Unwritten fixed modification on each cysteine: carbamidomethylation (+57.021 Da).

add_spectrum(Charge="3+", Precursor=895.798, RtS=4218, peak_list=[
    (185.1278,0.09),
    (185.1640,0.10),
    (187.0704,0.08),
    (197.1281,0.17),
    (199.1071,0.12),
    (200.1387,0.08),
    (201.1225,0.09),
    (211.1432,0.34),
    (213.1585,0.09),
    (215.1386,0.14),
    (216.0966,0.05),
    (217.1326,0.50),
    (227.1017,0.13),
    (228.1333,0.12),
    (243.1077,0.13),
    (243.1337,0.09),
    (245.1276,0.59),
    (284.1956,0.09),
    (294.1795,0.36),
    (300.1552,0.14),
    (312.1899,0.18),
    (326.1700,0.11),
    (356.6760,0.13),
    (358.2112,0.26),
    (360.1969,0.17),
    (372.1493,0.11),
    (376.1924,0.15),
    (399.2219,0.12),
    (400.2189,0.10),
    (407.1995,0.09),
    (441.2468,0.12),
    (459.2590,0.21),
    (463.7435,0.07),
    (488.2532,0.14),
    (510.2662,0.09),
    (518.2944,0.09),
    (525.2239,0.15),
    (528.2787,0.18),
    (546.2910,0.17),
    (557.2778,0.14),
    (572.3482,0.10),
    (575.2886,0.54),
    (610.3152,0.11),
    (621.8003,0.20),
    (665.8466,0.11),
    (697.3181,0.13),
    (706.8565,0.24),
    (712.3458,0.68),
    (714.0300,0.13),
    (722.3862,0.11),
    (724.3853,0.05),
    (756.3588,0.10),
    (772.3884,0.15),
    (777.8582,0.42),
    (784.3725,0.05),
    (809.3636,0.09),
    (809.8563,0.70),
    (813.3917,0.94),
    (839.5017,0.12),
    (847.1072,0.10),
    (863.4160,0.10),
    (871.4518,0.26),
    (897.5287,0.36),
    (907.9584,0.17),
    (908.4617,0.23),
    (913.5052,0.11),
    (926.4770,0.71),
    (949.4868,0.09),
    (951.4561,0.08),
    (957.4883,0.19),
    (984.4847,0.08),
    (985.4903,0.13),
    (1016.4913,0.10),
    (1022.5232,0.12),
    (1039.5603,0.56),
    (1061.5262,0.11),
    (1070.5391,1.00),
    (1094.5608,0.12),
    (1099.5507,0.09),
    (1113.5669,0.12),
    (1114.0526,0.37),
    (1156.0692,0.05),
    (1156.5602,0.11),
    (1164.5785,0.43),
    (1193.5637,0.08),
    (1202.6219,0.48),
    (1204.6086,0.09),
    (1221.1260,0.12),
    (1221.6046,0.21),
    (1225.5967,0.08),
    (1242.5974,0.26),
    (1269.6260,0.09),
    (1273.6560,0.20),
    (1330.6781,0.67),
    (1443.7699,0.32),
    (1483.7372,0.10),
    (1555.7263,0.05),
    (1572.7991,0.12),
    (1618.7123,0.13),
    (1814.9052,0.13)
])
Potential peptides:
#1 PFLTSPEVNQELGAYLLTHSQGQR [about even, 40%]
#2 FPLTSPEVNQELGAYLLTHSQGQR [less likely, 35%]
These differ by one swap of neighbours.
Neutral mass: 2684.372 Da
Peak annotations, taking the likeliest candidate: int LT-H2O (197.13); int PE-CO (199.11); int LT (215.14); int SQ (216.10); a2 (217.13); int PE (227.10); int NQ (243.11); int EL (243.13); b2 (245.13); int ELG (300.16); int PEV (326.17); y6²⁺ (356.68); b3 (358.21); y3 (360.20); int NQE (372.15); int LTSP (399.22); y7²⁺ (407.20); b4-H2O (441.25); b4 (459.26); y8²⁺ (463.74); y4 (488.25); a5 (518.29); b5-H2O (528.28); b5 (546.29); y5-H2O (557.28); y5 (575.29); y12²⁺ (665.85); y6 (712.35); y13²⁺ (722.39); b7 (772.39); y7 (813.39); b8 (871.45); y16²⁺ (907.96); y8-H2O (908.46); y8 (926.48); y17²⁺ (957.49); b9 (985.49); y9-NH3 (1022.52); y9 (1039.56); y19-H2O²⁺ (1061.53); y19²⁺ (1070.54); b20²⁺ (1099.55); y20²⁺ (1114.05); y21-NH3²⁺ (1156.07); y21²⁺ (1164.58); y10 (1202.62); y22²⁺ (1221.13); b11 (1242.60); y11 (1273.66); y12 (1330.68); y13 (1443.77); b14 (1483.74); y14 (1572.80); y16 (1814.91)

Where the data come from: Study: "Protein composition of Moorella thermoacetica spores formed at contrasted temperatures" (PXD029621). Source organism: Moorella thermoacetica ATCC 39073. Sample details: strain: ATCC 39073; material: spores; treatment: sporulation at 55 °C; medium: meat liver agar; extract: total spore protein extract. Digestion was done with trypsin. Acquisition: HCD on Exactive Plus.